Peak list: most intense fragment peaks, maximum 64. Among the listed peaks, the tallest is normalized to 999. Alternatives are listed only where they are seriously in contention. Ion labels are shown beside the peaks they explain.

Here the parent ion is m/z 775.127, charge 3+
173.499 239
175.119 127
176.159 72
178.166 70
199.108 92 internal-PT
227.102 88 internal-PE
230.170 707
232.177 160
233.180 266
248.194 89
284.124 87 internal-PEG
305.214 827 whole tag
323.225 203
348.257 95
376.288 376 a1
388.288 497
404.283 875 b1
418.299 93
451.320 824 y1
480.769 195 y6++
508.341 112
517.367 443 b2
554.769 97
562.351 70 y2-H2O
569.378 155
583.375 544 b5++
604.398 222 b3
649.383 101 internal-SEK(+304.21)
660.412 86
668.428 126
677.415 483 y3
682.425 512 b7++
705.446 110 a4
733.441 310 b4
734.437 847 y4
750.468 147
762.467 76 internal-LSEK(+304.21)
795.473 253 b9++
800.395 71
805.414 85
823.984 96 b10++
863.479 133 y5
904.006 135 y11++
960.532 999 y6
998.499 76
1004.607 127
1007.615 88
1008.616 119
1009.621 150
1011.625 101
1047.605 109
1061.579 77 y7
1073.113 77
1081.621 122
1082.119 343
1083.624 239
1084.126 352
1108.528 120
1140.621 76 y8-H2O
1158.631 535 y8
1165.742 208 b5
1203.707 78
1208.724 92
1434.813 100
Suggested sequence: (+304.21)-VLSEK(+304.21)PTPEGPEK(+304.21) [secure, 99%]
Explained intensity: 62%
Bond coverage: 11 of 12
Protein: STE20-like serine/threonine-protein kinase (Slk, O08815)
Residues: 380-392
Species: Rattus norvegicus
Measured neutral mass: 2322.359 Da

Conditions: Derived from Rattus norvegicus. Experimental condition: material: whole brain. Proteolysis: trypsin. Setup: Orbitrap Fusion, HCD.